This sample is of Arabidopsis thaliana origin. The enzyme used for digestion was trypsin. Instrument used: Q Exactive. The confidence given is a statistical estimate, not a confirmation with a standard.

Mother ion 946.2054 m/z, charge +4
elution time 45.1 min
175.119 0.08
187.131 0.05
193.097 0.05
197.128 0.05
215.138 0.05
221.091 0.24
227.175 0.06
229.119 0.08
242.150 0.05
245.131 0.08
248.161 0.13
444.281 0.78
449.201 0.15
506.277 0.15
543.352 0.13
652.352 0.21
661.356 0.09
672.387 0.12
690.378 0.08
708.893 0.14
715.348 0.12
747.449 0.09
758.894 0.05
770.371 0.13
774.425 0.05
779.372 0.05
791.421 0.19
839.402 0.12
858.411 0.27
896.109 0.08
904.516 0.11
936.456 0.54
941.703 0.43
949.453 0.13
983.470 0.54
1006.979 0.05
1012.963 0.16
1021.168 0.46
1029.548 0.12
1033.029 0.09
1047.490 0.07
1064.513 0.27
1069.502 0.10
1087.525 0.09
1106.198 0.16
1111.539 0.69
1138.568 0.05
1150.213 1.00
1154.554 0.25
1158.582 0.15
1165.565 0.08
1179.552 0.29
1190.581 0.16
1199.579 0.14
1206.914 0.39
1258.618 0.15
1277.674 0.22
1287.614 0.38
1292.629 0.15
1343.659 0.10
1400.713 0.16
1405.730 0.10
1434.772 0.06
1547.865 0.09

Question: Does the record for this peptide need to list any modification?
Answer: The answer is no.

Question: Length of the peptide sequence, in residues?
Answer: 34 residues.

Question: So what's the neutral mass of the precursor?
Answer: 3780.792 Da, i.e. (m/z − 1.00728) × 4.

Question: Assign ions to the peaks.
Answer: 175.119 = y1, 506.277 = y4, 839.402 = y7, 936.456 = y8, 1064.513 = y9, 1179.552 = y10, 1292.629 = y11, 715.348 = y12²⁺, 779.372 = y13²⁺, 1012.963 = y17²⁺, 1069.502 = y18²⁺, 1154.554 = y20²⁺, 1258.618 = y22²⁺, 858.411 = y23³⁺, 1343.659 = y24²⁺, 896.109 = y24³⁺, 983.470 = y26³⁺, 1021.168 = y27³⁺, 1150.213 = y31³⁺, 1206.914 = y33³⁺, 221.091 = b2, 449.201 = b4, 949.453 = b26³⁺, 245.131 = y4-NH3²⁺, 1047.490 = y9-NH3, 770.371 = y13-H2O²⁺, 193.097 = a2, 941.703 = precursor-H2O⁴⁺, 197.128 = internal TI-H2O, 215.138 = internal TI, 229.119 = internal LD, 242.150 = internal AVA

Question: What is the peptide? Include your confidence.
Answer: YGLDGNTIDFIGHAVALHTNDQHLDQPAFDTVMR (99%)

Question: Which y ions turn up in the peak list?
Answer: y1, y4, y7, y8, y9, y10, y11, y12, y13, y17, y18, y20, y22, y23, y24, y26, y27, y31 and y33.

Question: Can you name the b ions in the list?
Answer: b2, b4 and b26.